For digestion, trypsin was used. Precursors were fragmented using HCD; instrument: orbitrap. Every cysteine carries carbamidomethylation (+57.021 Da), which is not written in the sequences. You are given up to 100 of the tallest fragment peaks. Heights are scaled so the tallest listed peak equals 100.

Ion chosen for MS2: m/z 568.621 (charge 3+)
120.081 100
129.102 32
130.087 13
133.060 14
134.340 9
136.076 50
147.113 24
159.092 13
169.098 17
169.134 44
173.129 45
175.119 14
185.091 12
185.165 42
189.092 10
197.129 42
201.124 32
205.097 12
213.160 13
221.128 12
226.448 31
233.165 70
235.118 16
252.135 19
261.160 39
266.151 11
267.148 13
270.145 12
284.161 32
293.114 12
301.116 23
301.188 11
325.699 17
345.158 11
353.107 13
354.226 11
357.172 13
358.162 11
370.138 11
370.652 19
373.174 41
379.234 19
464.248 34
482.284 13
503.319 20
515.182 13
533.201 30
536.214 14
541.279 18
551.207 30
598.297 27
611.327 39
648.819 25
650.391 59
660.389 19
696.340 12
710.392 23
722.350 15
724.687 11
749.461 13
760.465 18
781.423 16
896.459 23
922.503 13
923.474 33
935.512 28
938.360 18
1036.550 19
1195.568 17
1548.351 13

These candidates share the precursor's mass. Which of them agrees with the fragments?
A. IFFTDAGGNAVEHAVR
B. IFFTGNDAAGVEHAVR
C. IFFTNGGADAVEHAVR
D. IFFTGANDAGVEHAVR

C, IFFTNGGADAVEHAVR. Series b and y, matched ions: 10 for A, 9 for B, 12 for C and 9 for D.

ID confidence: confident
Ions assigned: 120.08 (immonium F), 233.17 (a2), 611.33 (y5), 261.16 (b2), 598.30 (y12^2), 648.82 (y13^2), 710.39 (y6), 896.46 (y8), 301.12 (int GGAD), 541.28 (y11^2), 1195.57 (y12), 781.42 (y7), 722.35 (y14^2), 175.12 (y1), 482.28 (y4)